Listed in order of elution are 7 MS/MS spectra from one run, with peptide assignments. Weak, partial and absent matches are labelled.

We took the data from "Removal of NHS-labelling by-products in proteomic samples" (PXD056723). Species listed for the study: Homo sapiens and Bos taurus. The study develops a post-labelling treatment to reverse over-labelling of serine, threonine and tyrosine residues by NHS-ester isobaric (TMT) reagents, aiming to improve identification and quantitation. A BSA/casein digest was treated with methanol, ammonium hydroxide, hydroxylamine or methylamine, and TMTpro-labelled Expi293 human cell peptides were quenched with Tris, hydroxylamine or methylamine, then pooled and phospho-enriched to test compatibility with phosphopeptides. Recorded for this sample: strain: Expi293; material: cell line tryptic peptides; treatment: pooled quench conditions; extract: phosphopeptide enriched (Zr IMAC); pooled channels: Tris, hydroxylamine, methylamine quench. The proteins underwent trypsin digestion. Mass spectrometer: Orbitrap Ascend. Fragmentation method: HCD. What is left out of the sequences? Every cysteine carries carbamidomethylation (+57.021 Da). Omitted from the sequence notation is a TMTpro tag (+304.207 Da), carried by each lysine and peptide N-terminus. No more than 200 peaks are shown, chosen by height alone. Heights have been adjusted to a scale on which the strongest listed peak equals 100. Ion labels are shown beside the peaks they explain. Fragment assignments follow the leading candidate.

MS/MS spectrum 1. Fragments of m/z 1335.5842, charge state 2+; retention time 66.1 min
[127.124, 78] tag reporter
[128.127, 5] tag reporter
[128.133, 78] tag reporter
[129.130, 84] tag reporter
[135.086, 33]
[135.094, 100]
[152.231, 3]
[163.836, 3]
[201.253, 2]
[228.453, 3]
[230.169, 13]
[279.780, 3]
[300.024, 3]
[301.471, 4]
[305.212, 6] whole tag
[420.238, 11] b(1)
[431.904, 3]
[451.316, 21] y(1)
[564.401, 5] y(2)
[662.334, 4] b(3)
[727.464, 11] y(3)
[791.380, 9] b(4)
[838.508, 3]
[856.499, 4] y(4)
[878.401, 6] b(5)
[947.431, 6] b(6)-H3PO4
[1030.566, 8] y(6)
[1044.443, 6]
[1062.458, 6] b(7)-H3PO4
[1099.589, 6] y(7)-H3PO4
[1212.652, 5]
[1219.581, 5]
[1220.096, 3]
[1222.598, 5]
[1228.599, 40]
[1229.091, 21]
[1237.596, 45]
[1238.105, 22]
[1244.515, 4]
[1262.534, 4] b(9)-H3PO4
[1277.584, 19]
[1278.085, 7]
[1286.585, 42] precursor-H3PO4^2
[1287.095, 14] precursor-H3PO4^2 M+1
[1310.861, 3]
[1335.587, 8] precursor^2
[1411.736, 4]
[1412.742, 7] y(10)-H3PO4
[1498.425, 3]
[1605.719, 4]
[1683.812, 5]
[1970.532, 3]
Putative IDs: {"DNQESS[Phospho]DAELS[Phospho]SSEYIK": "fairly high", "DNQES[Phospho]SDAELS[Phospho]SSEYIK": "very low"}
The site of the modification is ambiguous.
Modifications: phosphorylation on S6 and phosphorylation on S11
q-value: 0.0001
Order not fixed by the main ion series: N2-Q3, S6-S11

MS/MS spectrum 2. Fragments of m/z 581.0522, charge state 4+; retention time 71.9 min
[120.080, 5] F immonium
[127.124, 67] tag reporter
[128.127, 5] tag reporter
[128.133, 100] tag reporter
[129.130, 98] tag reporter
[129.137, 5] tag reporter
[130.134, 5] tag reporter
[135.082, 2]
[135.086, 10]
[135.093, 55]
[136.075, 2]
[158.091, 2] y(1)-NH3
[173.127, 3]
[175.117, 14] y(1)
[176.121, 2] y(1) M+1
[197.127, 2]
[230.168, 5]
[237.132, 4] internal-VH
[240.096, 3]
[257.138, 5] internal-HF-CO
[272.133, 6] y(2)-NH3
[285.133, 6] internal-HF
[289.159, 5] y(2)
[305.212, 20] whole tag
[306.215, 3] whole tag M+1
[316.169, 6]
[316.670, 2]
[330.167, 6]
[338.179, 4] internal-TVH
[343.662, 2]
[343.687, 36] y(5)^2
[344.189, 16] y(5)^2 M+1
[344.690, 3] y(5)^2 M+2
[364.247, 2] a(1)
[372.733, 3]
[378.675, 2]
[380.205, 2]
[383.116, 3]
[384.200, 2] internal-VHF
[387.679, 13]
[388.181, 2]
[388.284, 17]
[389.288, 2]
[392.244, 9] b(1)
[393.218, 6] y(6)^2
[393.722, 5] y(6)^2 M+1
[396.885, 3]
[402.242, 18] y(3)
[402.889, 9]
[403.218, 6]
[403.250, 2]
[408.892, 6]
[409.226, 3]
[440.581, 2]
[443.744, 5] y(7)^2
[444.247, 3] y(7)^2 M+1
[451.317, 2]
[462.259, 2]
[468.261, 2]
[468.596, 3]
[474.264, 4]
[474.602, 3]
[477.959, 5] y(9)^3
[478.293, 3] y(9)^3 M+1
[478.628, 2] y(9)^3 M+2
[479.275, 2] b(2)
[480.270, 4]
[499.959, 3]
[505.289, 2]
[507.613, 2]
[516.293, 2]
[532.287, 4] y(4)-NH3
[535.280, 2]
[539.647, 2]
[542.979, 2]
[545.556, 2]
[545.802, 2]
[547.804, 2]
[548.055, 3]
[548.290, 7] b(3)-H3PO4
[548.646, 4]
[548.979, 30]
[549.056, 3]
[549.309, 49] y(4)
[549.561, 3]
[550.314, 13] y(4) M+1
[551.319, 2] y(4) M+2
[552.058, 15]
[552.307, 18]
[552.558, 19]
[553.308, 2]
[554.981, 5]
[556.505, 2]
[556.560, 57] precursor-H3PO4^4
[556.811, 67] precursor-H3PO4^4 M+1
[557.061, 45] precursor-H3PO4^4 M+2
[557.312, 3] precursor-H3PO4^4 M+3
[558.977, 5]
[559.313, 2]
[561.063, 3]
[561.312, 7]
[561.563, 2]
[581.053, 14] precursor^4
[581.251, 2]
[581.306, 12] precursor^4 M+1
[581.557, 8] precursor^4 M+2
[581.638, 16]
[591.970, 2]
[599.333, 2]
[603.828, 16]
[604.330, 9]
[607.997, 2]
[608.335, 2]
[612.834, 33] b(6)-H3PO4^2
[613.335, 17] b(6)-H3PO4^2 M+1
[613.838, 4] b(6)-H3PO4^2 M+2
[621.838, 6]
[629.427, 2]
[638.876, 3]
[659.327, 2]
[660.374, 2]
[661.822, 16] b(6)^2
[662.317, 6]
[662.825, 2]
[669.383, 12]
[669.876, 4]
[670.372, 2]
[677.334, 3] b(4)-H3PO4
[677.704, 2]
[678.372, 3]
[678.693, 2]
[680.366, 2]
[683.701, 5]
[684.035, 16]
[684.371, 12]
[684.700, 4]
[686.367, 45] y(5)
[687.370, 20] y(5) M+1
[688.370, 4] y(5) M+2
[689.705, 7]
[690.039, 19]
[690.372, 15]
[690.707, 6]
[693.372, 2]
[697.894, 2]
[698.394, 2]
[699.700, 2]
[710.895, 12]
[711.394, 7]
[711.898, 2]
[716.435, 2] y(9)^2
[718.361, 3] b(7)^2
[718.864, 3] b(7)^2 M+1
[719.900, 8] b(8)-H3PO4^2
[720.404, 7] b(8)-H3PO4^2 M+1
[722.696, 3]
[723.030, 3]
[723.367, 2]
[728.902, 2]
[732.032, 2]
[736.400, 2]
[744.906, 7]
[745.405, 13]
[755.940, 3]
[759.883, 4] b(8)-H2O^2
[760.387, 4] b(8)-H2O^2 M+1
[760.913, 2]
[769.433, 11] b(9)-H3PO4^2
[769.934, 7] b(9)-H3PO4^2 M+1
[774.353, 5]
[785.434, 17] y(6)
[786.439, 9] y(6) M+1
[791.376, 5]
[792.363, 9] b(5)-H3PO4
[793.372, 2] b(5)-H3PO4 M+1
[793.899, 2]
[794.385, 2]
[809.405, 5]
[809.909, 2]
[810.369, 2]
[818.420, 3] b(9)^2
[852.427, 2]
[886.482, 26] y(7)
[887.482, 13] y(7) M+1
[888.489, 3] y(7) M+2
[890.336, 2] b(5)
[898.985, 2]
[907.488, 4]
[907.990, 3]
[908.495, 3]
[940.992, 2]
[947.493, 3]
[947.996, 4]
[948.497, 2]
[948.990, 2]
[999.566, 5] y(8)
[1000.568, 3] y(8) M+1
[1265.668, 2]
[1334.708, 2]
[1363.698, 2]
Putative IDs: {"SSS[Phospho]EDKITVHFINR": "fairly high", "SS[Phospho]SEDKITVHFINR": "very low"}
The site of the modification is ambiguous.
Modifications: phosphorylation on S3
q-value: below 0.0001
Order not fixed by the main ion series: S3-D5

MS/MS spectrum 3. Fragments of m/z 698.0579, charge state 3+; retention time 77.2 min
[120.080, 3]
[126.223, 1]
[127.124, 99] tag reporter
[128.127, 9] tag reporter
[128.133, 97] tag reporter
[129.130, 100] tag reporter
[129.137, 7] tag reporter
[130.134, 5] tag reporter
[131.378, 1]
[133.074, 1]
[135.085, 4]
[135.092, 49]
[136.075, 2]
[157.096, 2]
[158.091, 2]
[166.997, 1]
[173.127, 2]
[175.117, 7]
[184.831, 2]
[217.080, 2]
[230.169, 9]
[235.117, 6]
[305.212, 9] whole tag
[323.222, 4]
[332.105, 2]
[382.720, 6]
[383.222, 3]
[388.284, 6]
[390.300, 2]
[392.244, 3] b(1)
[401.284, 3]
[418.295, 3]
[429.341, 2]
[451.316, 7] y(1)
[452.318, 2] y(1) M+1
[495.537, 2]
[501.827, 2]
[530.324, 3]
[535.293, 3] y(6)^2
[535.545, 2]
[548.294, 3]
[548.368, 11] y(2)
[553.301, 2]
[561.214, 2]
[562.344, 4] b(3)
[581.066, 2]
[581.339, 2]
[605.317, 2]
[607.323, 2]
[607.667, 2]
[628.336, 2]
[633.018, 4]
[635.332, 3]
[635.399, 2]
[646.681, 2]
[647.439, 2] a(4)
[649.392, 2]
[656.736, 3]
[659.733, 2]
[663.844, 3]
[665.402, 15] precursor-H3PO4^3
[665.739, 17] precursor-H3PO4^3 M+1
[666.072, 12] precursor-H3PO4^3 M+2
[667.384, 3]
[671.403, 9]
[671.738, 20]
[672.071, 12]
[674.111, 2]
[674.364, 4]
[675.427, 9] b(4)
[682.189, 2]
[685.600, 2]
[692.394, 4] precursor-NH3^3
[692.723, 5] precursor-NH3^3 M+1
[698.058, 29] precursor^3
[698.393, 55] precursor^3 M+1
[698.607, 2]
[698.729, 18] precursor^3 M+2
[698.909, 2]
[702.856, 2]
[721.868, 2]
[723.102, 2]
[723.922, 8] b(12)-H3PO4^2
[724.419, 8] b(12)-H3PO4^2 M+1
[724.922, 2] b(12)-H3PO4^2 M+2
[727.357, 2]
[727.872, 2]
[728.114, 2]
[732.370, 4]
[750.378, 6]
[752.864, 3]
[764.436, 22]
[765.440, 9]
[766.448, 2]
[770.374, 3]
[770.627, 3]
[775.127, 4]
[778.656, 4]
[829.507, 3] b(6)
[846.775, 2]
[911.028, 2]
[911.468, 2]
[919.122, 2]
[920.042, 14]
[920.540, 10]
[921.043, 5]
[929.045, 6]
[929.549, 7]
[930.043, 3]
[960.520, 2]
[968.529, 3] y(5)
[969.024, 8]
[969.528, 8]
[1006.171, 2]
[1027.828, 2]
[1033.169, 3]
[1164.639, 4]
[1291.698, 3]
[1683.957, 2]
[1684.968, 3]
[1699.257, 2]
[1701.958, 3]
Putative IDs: {"SLGLPGPPTPRS[Phospho]PK": "medium", "SLGLPGPPT[Phospho]PRSPK": "very low"}
The site of the modification is ambiguous.

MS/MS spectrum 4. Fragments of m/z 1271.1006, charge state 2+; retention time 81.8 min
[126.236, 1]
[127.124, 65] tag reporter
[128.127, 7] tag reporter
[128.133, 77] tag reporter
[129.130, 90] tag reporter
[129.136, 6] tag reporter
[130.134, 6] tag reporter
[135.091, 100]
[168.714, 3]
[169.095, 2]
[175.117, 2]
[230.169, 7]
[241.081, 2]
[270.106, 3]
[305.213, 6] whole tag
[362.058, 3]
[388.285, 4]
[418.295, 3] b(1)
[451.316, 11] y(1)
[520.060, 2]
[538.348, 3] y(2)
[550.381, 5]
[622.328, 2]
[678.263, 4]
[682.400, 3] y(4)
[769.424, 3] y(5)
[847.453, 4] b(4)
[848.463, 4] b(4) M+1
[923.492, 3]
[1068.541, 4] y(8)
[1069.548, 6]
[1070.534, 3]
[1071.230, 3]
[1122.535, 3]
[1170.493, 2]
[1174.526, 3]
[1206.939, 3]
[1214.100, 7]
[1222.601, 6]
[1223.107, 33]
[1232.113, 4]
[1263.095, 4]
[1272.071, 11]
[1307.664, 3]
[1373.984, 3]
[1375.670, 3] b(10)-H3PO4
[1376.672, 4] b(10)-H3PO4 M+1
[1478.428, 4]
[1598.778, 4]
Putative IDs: {"LQWDGSSDLS[Phospho]PSDSGSSK": "low", "LQWDGSS[Phospho]DLSPSDSGSSK": "very low", "LQWDGS[Phospho]SDLSPSDSGSSK": "very low"}
The site of the modification is ambiguous.

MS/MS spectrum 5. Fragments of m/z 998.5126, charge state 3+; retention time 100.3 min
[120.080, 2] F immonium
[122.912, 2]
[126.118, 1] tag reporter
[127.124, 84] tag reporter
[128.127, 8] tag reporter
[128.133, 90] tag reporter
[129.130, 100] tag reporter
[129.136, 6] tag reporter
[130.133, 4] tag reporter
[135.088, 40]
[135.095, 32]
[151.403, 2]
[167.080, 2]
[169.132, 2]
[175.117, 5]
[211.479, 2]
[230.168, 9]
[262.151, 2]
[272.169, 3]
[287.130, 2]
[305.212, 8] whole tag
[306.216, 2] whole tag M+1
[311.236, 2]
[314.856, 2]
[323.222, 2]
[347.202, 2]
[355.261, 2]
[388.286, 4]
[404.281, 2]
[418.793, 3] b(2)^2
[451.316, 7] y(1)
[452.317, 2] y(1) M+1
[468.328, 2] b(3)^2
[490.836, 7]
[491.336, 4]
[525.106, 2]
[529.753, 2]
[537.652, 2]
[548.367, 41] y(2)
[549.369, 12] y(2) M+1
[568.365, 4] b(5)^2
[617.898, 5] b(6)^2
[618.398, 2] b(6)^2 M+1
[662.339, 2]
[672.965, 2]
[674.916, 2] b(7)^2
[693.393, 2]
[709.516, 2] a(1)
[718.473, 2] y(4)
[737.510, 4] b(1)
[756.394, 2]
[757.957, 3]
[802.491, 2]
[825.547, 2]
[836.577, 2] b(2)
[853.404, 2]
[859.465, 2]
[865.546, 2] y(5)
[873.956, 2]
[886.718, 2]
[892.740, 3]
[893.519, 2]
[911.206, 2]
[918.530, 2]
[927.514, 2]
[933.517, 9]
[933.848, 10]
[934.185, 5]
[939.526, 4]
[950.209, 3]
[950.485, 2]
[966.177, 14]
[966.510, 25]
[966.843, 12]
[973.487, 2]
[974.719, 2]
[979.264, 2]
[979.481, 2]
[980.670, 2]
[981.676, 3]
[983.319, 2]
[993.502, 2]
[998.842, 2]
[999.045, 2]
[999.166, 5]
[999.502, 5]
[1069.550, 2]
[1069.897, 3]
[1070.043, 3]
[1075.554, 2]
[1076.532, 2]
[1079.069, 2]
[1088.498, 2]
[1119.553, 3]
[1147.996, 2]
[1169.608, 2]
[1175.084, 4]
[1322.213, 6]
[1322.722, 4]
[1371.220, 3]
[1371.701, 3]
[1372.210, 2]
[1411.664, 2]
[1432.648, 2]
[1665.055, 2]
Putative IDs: {"KVVEAVNSDS[Phospho]DS[Phospho]EFGIPK": "low", "KVVEAVNS[Phospho]DS[Phospho]DSEFGIPK": "very low", "KVVEAVNS[Phospho]DSDS[Phospho]EFGIPK": "very low"}
The site of the modification is ambiguous.

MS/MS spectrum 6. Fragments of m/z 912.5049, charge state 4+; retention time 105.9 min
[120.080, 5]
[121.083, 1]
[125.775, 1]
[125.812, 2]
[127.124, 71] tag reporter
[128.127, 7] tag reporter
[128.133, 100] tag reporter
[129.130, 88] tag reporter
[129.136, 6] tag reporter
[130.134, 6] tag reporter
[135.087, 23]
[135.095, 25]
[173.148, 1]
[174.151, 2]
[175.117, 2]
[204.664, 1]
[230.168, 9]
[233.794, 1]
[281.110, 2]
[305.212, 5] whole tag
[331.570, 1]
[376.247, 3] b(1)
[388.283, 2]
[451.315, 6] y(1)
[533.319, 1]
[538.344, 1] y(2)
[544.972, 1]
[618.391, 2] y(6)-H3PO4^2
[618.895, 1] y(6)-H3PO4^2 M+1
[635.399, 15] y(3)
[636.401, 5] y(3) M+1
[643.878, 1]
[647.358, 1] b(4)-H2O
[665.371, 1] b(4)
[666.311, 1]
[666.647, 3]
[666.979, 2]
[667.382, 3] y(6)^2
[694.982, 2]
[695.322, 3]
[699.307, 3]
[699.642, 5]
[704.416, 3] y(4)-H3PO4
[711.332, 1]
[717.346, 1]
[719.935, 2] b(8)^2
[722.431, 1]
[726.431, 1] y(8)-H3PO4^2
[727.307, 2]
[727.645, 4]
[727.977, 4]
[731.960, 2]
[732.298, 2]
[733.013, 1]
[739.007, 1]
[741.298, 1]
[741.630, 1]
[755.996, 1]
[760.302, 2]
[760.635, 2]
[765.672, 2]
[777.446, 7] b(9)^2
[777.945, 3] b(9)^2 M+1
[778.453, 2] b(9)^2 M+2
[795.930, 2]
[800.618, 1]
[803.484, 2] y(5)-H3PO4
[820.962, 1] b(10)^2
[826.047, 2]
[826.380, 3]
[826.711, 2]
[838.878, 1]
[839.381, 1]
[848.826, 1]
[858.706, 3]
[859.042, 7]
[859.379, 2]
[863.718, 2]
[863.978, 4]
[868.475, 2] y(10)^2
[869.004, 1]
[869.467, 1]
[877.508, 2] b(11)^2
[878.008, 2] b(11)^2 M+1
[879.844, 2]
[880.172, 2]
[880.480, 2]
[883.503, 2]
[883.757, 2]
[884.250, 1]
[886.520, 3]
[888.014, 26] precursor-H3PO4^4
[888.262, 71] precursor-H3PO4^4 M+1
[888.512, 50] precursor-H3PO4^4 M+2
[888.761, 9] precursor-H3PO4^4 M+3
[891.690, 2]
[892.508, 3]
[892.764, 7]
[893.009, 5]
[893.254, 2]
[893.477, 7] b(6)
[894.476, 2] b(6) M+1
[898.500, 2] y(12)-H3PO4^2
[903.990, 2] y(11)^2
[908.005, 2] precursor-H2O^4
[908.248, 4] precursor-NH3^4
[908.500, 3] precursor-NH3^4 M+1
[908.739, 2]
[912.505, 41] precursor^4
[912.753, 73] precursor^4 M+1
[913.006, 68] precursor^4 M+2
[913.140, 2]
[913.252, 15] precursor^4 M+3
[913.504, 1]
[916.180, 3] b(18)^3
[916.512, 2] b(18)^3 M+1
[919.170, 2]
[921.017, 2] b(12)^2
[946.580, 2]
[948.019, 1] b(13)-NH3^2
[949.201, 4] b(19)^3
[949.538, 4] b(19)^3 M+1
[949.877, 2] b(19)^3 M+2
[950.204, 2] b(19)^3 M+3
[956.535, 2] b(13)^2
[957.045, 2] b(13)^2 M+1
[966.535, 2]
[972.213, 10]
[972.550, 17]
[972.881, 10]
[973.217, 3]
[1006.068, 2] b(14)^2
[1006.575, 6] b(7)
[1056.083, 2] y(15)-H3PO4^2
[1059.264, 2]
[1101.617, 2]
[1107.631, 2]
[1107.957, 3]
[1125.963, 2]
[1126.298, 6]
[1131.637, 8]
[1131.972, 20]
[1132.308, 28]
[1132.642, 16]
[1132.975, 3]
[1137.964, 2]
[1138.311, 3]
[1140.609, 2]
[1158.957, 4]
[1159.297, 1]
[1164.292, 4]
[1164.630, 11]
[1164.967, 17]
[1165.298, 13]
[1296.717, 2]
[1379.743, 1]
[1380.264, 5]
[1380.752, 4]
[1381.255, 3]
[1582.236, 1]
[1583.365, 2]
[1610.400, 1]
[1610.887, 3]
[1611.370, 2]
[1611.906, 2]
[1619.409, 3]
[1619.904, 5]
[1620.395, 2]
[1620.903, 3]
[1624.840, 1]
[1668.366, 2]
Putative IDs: {"ASTTLDIKDSISAVSSEKVS[Phospho]PSK": "high"}
Modifications: phosphorylation on S20
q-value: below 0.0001
Order not fixed by the main ion series: S2-T4, L5-D6, S15-E17

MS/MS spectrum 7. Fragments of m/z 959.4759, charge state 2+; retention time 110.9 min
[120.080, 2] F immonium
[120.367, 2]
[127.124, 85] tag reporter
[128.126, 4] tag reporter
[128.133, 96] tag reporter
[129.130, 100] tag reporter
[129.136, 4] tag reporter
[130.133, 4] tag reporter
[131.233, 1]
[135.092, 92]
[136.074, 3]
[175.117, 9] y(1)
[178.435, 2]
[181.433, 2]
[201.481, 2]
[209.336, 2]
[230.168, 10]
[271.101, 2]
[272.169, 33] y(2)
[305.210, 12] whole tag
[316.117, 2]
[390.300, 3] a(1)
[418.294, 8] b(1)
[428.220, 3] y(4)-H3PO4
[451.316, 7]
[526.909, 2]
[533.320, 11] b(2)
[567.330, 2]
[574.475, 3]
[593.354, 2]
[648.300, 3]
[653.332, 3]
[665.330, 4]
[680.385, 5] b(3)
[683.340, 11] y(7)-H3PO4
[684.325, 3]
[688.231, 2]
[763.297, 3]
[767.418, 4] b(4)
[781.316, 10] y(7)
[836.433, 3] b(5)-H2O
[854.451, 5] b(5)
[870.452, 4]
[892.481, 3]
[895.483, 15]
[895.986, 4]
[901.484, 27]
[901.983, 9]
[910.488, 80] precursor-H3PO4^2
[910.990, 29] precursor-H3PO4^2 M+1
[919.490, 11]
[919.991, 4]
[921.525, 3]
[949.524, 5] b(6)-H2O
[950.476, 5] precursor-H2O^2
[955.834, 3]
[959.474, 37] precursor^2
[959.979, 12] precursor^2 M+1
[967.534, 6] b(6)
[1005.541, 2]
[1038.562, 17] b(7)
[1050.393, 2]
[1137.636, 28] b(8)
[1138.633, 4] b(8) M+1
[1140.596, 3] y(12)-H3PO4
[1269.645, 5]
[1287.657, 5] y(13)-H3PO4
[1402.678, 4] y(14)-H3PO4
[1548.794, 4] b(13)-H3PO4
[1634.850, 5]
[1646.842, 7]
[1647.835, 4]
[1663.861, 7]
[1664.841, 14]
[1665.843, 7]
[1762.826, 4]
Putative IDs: {"IDFSSIAVPGTSS[Phospho]PR": "fairly high"}
Modifications: phosphorylation on S13
Order not fixed by the main ion series: P9-S13